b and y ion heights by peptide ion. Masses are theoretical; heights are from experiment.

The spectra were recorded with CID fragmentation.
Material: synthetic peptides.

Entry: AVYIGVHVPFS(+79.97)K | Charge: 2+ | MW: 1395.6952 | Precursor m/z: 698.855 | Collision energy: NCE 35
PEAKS
839.477 (100.00) b8 | 558.232 (56.98) y4 |
603.350 (47.00) b6 | 613.802 (40.99) y10^2+ |
334.176 (22.00) b3 | 950.450 (22.00) y8 |
740.409 (21.00) b7 | 461.180 (18.99) y3 |
657.301 (17.00) y5 | 794.360 (15.00) y6 |
447.260 (13.00) b4 | 504.282 (12.00) b5 |
663.336 (12.00) y11^2+ | 1063.534 (12.00) y9 |
1083.599 (9.00) b10 | 625.802 (7.00) b11^2+ |
314.111 (5.00) y2 | 468.769 (5.00) b9^2+ |
532.270 (5.00) y9^2+ | 893.428 (4.00) y7 |
936.530 (4.00) b9 | 542.303 (2.00) b10^2+ |
1226.597 (2.00) y10 | 1250.597 (2.00) b11 |
370.708 (1.00) b7^2+ | 420.242 (1.00) b8^2+ |
475.728 (1.00) y8^2+

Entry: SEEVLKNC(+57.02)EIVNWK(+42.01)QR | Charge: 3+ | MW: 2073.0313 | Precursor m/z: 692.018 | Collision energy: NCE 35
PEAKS
773.405 (100.00) y5 | 473.283 (45.00) y3 |
872.474 (45.00) y6 | 659.362 (41.99) y4 |
801.385 (41.99) b13^2+ | 601.790 (35.01) b10^2+ |
651.324 (33.01) b11^2+ | 950.467 (33.01) b15^2+ |
886.438 (30.00) b14^2+ | 708.345 (25.00) b12^2+ |
815.430 (23.00) y12^2+ | 558.277 (18.99) b5 |
387.206 (18.01) y5^2+ | 303.178 (17.00) y2 |
1202.572 (17.00) b10 | 545.248 (16.00) b9^2+ |
1089.488 (16.00) b9 | 864.964 (15.00) y13^2+ |
436.741 (14.00) y6^2+ | 929.486 (14.00) y14^2+ |
1301.641 (12.00) b11 | 445.193 (11.00) b4 |
758.888 (10.00) y11^2+ | 493.283 (9.00) y7^2+ |
637.819 (9.00) y9^2+ | 985.558 (9.00) y7 |
346.124 (8.00) b3 | 217.082 (5.00) b2 |
330.185 (5.00) y4^2+ | 800.415 (3.00) b7 |
960.445 (2.00) b8 | 1415.683 (2.00) b12 |
480.726 (1.00) b8^2+ | 1114.600 (1.00) y8

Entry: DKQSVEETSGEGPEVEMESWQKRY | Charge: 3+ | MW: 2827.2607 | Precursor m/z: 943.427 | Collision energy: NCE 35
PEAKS
1135.997 (100.00) y19^2+ | 1229.047 (85.99) y21^2+ |
1006.955 (46.00) y17^2+ | 819.883 (43.99) y13^2+ |
1127.530 (37.99) y8 | 1071.476 (37.01) y18^2+ |
912.915 (32.01) y15^2+ | 1185.531 (31.01) y20^2+ |
1293.077 (30.00) y22^2+ | 956.431 (17.00) y16^2+ |
867.447 (16.00) y6 | 1256.573 (13.00) y9 |
917.421 (10.00) b8 | 791.372 (9.00) y12^2+ |
996.490 (9.00) y7 | 1190.517 (9.00) b11 |
780.415 (8.00) y5 | 558.288 (7.00) b5 |
678.324 (7.00) y10^2+ | 884.404 (7.00) y14^2+ |
564.269 (6.00) y8^2+ | 594.336 (6.00) y4 |
816.373 (6.00) b7 | 372.188 (5.00) b3 |
786.855 (5.00) b15^2+ | 338.182 (4.00) y2 |
466.277 (4.00) y3 | 687.331 (4.00) b6 |
1004.453 (4.00) b9 | 1355.641 (4.00) y10 |
434.227 (3.00) y6^2+ | 628.790 (3.00) y9^2+ |
851.376 (3.00) b16^2+ | 1247.539 (3.00) b12 |
1638.758 (3.00) y13 | 459.220 (2.00) b4 |
595.762 (2.00) b11^2+ | 981.418 (2.00) b18^2+ |
1061.475 (2.00) b10 | 1117.973 (2.00) b20^2+ |
1581.737 (2.00) y12 | 1473.634 (1.00) b14

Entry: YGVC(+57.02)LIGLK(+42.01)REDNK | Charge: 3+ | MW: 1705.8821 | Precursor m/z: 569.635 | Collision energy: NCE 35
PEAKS
694.372 (100.00) y11^2+ | 772.417 (74.02) y13^2+ |
743.906 (41.99) y12^2+ | 557.814 (24.00) y9^2+ |
614.356 (23.00) y10^2+ | 723.874 (23.00) b12^2+ |
501.272 (14.00) y8^2+ | 221.092 (12.00) b2 |
261.156 (12.00) y2 | 320.160 (6.00) b3 |
706.359 (5.00) b6 | 480.191 (3.00) b4 |
593.275 (3.00) b5 | 416.220 (2.00) y6^2+ |
763.381 (2.00) b7 | 780.896 (2.00) b13^2+ |
472.762 (1.00) y7^2+ | 661.326 (1.00) y5

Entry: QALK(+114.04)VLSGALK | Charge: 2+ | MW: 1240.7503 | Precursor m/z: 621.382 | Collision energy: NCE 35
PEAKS
687.440 (100.00) y7 | 588.372 (62.99) y6 |
521.835 (60.01) y9^2+ | 475.287 (56.98) y5 |
465.293 (27.00) y8^2+ | 388.255 (23.00) y4 |
929.578 (18.01) y8 | 1095.652 (15.00) b10 |
557.353 (13.00) y10^2+ | 260.197 (11.00) y2 |
767.477 (9.00) b6 | 1042.662 (9.00) y9 |
555.325 (8.00) b4 | 854.509 (8.00) b7 |
982.568 (7.00) b9 | 1113.699 (7.00) y10 |
331.234 (6.00) y3 | 548.330 (6.00) b10^2+ |
313.187 (5.00) b3 | 456.269 (5.00) b8^2+ |
654.393 (4.00) b5 | 200.103 (3.00) b2 |
294.689 (2.00) y6^2+ | 344.224 (2.00) y7^2+ |
427.758 (2.00) b7^2+ | 491.788 (2.00) b9^2+ |
911.531 (2.00) b8 | 327.700 (1.00) b5^2+

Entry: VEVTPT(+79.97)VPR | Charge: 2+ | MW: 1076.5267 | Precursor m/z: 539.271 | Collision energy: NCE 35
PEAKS
489.736 (100.00) y8^2+ | 649.307 (58.98) y5 |
849.423 (58.98) y7 | 229.118 (49.00) b2 |
750.355 (38.99) y6 | 429.234 (37.99) b4 |
425.215 (26.00) y7^2+ | 328.187 (18.01) b3 |
272.172 (17.00) y2 | 325.157 (9.00) y5^2+ |
552.254 (9.00) y4 | 526.287 (5.00) b5 |
371.240 (4.00) y3 | 375.681 (4.00) y6^2+ |
175.119 (2.00) y1 | 276.631 (2.00) y4^2+ |
806.370 (2.00) b7 | 903.422 (1.00) b8 |
978.466 (1.00) y8

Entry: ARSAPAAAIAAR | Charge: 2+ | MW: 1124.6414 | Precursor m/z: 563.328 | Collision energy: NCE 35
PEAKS
740.441 (100.00) y8 | 898.510 (85.99) y10 |
554.305 (77.98) b6 | 696.379 (50.00) b8 |
951.537 (38.99) b11 | 811.478 (33.01) y9 |
880.500 (28.00) b10 | 809.463 (26.00) b9 |
348.693 (18.01) b8^2+ | 405.235 (17.00) b9^2+ |
228.146 (13.00) b2 | 175.119 (12.00) y1 |
501.314 (12.00) y5 | 572.352 (12.00) y6 |
440.754 (11.00) b10^2+ | 625.342 (11.00) b7 |
643.389 (11.00) y7 | 370.724 (9.00) y8^2+ |
315.178 (8.00) b3 | 430.277 (8.00) y4 |
386.215 (7.00) b4 | 527.809 (6.00) y11^2+ |
317.193 (5.00) y3 | 246.156 (4.00) y2 |
313.174 (3.00) b7^2+ | 449.759 (3.00) y10^2+ |
476.272 (2.00) b11^2+ | 483.267 (2.00) b5